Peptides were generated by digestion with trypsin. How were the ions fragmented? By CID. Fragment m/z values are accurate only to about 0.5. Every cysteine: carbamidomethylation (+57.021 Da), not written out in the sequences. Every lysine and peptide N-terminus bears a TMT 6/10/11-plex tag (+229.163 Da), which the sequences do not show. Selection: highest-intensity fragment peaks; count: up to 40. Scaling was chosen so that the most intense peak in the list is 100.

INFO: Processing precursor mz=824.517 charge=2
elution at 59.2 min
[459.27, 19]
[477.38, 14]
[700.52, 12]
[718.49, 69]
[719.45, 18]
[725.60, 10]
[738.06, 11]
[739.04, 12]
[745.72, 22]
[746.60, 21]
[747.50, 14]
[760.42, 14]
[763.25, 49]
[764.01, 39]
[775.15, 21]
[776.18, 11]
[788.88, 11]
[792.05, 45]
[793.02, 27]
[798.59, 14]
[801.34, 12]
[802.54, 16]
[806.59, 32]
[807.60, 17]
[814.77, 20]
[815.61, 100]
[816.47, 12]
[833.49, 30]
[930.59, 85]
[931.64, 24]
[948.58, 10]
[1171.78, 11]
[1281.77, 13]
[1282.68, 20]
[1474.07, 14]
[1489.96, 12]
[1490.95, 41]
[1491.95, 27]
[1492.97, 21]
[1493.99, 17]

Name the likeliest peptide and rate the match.
LKDDIQTK
Chance of being right: 0.98

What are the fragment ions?
459.27  y2-H2O
477.38  y2
700.52  b2
718.49  y4
719.45  y4 13C
798.59  b3-NH3
833.49  y5
930.59  b4
931.64  b4 13C
948.58  y6
1171.78  b6

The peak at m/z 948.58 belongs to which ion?
That peak, m/z 948.58, is y6: the last 6 residues (DDIQTK), charge 1+.

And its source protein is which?
Isoform 4 of Citron Rho-interacting kinase (CIT, O14578-4), residues 717 to 724.

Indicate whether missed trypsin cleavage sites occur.
The peptide has 1, after K2.

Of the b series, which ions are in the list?
b2, b4 and b6.